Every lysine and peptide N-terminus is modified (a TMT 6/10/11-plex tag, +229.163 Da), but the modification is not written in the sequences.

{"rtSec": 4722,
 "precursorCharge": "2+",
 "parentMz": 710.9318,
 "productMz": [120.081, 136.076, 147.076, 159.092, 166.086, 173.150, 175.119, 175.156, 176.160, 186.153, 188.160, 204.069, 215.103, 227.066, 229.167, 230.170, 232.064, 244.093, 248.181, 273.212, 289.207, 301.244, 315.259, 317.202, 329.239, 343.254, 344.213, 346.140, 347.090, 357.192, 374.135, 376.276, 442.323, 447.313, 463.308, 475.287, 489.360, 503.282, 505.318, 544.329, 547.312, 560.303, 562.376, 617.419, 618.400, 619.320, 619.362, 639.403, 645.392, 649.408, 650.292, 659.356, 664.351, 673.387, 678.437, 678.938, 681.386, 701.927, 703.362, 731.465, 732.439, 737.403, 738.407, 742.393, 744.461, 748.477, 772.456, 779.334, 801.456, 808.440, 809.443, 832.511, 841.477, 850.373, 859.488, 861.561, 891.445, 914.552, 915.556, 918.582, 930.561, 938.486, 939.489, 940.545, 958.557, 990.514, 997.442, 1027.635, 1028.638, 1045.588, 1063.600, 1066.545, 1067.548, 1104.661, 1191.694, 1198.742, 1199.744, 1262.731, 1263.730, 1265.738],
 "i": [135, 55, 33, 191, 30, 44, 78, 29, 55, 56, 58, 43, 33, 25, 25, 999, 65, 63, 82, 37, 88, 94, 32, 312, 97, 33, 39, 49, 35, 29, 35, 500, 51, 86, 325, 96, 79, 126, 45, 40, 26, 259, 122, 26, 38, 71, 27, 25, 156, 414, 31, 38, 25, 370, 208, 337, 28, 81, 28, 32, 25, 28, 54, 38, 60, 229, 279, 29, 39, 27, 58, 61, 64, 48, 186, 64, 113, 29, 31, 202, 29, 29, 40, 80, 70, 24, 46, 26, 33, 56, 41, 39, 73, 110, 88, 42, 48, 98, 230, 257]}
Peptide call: SWGLVSVSK - firm, 99%
Chemical formula: C60[13C]8H111N13[15N]2O17
Share of listed intensity explained: 56%
Cleavages seen: 8 of 8
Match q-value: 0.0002
Protein match: Acyltransferase (Dmel\CG1941, Q7JYK2)
Measured neutral mass: 1419.849 Da
Stretches of unproven order: none
Ion assignments: imm W 159.092 | cleaved tag 230.170 | a1 289.207 | b1 317.202 | int WGL 357.192 | y1 376.276 | y2 463.308 | a2 475.287 | b2 503.282 | b3 560.303 | y3 562.376 | a4 645.392 | y4 649.408 | b4 673.387 | precursor-H2O^2+ 701.927 | a5 744.461 | y5 748.477 | b5 772.456 | b6-H2O 841.477 | b6 859.488 | y6 861.561 | y7 918.582 | a7 930.561 | b7-H2O 940.545 | b7 958.557 | b8 1045.588 | y8 1104.661

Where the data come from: Organism of origin: Drosophila melanogaster. The sample: run type: fraction series; strain: w1118; material: thorax (skeletal muscle), male; mixed conditions: age 1 week and 8 weeks; fraction: 14. The peptides come from proteins digested with trypsin. Fragmentation by HCD; spectra measured on Orbitrap Fusion.